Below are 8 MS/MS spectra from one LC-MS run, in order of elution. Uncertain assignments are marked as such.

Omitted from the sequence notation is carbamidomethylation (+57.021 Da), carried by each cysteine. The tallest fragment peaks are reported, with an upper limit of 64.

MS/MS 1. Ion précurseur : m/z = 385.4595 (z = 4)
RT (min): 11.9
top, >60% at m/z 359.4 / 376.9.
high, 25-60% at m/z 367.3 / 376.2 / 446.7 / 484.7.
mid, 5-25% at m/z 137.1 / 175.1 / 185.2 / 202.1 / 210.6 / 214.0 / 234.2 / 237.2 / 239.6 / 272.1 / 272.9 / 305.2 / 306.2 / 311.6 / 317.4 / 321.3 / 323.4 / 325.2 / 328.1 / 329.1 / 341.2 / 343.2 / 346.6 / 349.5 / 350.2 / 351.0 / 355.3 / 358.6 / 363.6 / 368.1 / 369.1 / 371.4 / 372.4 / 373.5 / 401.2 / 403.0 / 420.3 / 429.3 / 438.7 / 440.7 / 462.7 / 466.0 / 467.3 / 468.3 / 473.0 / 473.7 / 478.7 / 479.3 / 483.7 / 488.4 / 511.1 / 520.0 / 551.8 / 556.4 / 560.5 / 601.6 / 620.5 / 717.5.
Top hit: SNK[Label:13C(6)15N(2)]YANK[Label:13C(6)15N(2)]PAEGHAK[Label:13C(6)15N(2)]
Posterior probability: 0.99
Taxon: Staphylococcus aureus
Annotated peaks:
359.4	y7^2+
484.7	y9^2+ or y13^3+
446.7	y12^3+
520.0	y10^2+
601.6	y11^2+
137.1	y1-H2O
717.5	y7
560.5	b10^2+
420.3	y4
202.1	b2

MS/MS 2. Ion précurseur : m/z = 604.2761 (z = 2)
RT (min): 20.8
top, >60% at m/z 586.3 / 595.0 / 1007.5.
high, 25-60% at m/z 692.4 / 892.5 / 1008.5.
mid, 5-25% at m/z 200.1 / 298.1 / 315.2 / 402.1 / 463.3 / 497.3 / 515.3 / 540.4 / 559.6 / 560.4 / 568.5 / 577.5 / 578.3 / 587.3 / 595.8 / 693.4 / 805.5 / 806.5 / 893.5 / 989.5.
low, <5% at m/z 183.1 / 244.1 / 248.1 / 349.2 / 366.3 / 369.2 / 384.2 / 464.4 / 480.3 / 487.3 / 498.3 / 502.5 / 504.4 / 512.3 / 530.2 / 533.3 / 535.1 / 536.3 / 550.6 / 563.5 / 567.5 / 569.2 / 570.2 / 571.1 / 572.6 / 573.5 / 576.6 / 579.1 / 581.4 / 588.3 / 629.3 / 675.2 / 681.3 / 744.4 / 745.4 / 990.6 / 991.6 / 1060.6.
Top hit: AQDSLNDNTTK isolated at M+1
Posterior probability: 0.45
Not ruled out: AQDSLN[Deamidated]DNTTK (0.25); AQDSLNDN[Deamidated]TTK (0.15)
Taxon: Staphylococcus aureus
Annotated peaks (first sequence):
1007.5	y9
595.0	precursor-H2O^2+
1008.5	y9 isotope
692.4	y6
892.5	y8
568.5	y10^2+
805.5	y7
200.1	b2
515.3	b5
693.4	y6 isotope
578.3	y5
893.5	y8 isotope
315.2	b3
463.3	y4
402.1	b4
806.5	y7 isotope
497.3	b5-H2O
298.1	b3-NH3
989.5	y9-H2O
744.4	b7
349.2	y3
183.1	b2-NH3
1060.6	b10
248.1	y2
464.4	y4 isotope
487.3	a5
384.2	b4-H2O
629.3	b6

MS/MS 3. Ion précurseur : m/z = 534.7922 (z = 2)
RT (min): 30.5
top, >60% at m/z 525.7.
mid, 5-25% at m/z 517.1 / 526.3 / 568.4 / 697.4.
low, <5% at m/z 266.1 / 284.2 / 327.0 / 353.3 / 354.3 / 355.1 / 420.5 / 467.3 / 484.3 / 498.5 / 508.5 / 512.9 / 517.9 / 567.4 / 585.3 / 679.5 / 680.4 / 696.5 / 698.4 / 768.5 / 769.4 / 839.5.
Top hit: QTAAETLAQK[Label:13C(6)15N(2)]
Posterior probability: 0.99
Taxon: Staphylococcus aureus
Annotated peaks:
525.7	precursor-H2O^2+
568.4	y5
697.4	y6
355.1	b4-NH3
680.4	y6-NH3
484.3	b5-NH3
839.5	y8
467.3	y4
585.3	b6-NH3
284.2	b3-NH3

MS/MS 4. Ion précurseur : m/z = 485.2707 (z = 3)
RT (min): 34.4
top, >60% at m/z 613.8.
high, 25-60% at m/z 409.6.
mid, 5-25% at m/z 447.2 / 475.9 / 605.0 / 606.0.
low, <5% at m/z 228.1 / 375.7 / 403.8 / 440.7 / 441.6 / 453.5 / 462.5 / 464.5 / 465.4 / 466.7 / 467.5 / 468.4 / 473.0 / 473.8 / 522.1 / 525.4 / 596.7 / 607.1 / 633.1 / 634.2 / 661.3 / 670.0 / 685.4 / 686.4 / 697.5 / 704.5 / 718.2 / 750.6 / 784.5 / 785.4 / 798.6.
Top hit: GGLPNK[Label:13C(6)15N(2)]EPQIQEK[Label:13C(6)15N(2)]
Posterior probability: 0.99
Taxon: Staphylococcus aureus
Annotated peaks:
613.8	y10^2+
409.6	y10^3+
605.0	y10-H2O^2+
784.5	b8-NH3
375.7	y6^2+
704.5	b7
750.6	y6
228.1	b3
785.4	b8-NH3 isotope

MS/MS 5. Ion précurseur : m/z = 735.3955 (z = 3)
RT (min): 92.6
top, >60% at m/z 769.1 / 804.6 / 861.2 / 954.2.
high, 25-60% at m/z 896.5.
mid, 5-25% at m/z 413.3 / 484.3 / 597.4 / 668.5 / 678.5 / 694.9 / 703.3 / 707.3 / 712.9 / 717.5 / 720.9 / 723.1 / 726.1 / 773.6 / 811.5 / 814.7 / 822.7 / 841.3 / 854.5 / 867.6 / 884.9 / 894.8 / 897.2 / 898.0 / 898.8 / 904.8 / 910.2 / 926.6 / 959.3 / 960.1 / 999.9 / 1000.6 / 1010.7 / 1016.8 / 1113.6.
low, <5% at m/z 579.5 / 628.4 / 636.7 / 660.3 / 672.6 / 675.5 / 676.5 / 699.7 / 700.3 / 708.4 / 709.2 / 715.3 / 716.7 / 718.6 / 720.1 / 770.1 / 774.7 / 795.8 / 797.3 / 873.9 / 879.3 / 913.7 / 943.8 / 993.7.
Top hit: [Delta:H(2)C(2)]-TGIDALAPALGSVHGPYKGEPK
Posterior probability: 0.40
Annotated peaks:
804.6	y16^2+
861.2	y17^2+
954.2	y19^2+
769.1	y15^2+
896.5	y18^2+
484.3	b5
597.4	b6
413.3	b4
668.5	b7
1010.7	y20^2+
579.5	b6-H2O
628.4	y12^2+

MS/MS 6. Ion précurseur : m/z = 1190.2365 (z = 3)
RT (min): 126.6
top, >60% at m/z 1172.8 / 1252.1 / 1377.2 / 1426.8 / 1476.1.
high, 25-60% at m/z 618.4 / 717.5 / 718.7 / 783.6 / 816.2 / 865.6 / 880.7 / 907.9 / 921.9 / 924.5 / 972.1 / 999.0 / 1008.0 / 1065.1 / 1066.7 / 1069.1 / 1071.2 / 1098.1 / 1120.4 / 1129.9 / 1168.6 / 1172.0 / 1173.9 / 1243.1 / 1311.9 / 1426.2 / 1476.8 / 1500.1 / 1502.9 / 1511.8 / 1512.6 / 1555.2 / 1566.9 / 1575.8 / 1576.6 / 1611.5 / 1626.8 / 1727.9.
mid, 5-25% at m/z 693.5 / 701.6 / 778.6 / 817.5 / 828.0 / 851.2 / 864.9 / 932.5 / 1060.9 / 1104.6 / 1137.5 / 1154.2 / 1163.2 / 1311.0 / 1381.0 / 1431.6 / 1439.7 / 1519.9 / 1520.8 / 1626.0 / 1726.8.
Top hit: KVDLDTHAITDQ[Deamidated]IDYLTADEEDSYVVAQANSK
Posterior probability: 0.75
Annotated peaks:
1426.8	b25^2+
1476.1	b26^2+
1377.2	b24^2+
1252.1	b22^2+
1611.5	b29^2+
618.4	y6
1511.8	b27^2+
1575.8	b28^2+
1008.0	b18^2+
921.9	b16^2+
1500.1	y27^2+
717.5	y7
1129.9	b20^2+
1066.7	y10
1566.9	b14 or b28-H2O^2+
816.2	y8
865.6	b15^2+
1626.8	y15 isotope
1381.0	y25^2+
1439.7	y13
1626.0	y15
1726.8	y16

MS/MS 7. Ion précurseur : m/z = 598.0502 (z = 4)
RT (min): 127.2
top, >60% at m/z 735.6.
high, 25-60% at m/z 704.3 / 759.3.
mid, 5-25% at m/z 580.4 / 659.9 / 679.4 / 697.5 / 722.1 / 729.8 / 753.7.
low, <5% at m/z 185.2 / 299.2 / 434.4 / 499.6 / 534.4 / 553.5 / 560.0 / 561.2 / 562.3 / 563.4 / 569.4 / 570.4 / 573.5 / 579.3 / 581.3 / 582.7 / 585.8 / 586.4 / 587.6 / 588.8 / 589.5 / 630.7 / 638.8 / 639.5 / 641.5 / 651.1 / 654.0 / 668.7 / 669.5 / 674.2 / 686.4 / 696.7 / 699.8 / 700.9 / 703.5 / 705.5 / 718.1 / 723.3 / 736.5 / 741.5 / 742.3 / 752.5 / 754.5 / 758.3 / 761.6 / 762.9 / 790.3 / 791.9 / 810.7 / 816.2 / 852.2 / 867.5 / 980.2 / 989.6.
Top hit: LANINDKLDDMYDLIEHEVK isolated at M+1
Posterior probability: 0.98
Taxon: Staphylococcus aureus
Annotated peaks:
735.6	y18^3+
759.3	y19^3+
704.3	b12^2+
659.9	y16^3+
697.5	y17^3+
729.8	y18-H2O^3+ or y18-NH3^3+
741.5	a7
761.6	b13^2+
810.7	y13^2+

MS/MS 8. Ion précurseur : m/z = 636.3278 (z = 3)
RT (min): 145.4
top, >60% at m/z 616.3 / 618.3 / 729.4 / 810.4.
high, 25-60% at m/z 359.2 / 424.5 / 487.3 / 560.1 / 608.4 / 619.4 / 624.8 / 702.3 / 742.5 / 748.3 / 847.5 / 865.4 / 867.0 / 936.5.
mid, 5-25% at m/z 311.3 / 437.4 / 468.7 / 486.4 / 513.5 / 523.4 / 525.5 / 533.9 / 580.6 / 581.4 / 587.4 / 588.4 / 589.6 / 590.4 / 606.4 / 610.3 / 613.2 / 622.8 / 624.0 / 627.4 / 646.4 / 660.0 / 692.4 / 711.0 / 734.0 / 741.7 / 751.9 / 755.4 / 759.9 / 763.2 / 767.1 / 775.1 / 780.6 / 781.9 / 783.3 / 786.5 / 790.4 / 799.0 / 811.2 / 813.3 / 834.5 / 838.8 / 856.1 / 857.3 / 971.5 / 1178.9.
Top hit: [Delta:H(2)C(2)]-AVNLYDYANQLEQALR
Posterior probability: 0.85
Taxon: Staphylococcus aureus
Annotated peaks:
616.3	y5
729.4	y6
810.4	b14^2+
867.0	b15^2+
865.4	b7
487.3	y4
702.3	b6
359.2	y3
742.5	y12^2+
936.5	b8
646.4	b11^2+
971.5	y8
711.0	b12^2+
311.3	b3
468.7	b8^2+
587.4	b5
856.1	y14^2+
486.4	y8^2+
799.0	y13^2+
775.1	b13^2+

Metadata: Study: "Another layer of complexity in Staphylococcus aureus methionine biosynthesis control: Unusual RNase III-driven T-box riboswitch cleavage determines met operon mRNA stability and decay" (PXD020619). The sample originates from Staphylococcus aureus subsp. aureus str. Newman. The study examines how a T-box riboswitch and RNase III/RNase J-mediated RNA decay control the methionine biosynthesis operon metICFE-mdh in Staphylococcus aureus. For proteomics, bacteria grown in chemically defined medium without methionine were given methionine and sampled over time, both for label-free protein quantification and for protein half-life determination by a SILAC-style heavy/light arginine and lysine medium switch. Enzyme: trypsin. Ions fragmented via CID. Fragment tolerance: 0.5 m/z.